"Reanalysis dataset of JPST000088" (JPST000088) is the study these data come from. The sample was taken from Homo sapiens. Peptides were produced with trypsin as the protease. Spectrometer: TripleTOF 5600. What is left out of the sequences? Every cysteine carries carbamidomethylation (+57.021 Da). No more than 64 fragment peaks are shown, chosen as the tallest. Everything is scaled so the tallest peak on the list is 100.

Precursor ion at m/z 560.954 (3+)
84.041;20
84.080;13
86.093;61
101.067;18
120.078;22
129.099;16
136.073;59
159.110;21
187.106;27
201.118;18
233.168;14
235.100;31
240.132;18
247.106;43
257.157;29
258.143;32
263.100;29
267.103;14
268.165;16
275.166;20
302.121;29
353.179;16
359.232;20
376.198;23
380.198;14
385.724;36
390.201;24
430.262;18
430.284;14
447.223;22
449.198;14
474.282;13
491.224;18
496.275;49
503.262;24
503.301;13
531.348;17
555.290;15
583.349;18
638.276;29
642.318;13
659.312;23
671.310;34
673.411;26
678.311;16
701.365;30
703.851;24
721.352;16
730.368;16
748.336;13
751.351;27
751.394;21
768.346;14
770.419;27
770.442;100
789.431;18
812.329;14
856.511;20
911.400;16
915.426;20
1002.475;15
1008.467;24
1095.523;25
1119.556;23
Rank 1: SVDFLDAYPGILDQK - 99%
Theoretical neutral mass: 1679.8407 Da | Share of listed intensity explained: 42% | Bond coverage: 8 of 14 | Organism: Homo sapiens | Precursor neutral mass: 1679.840 Da | Residues whose order the peaks leave open: S1-V2, D3-F4, D6-A7, G10-L12, Q14-K15
Fragment assignments: 770.44 = y7 | 86.09 = imm. L/I | 136.07 = imm. Y | 496.28 = PGILD internal | 385.72 = y7^2 | 258.14 = y2-17 | 257.16 = y2-18 | 187.11 = b2 | 390.20 = y3 | 1008.47 = b9 | 1119.56 = y10 | 659.31 = b6-18 | 120.08 = imm. F | 447.22 = FLDA internal | 159.11 = a2 | 275.17 = y2 | 268.17 = PGI internal | 911.40 = b8 | 449.20 = b4 | 748.34 = b7 | 84.08 = imm. K-17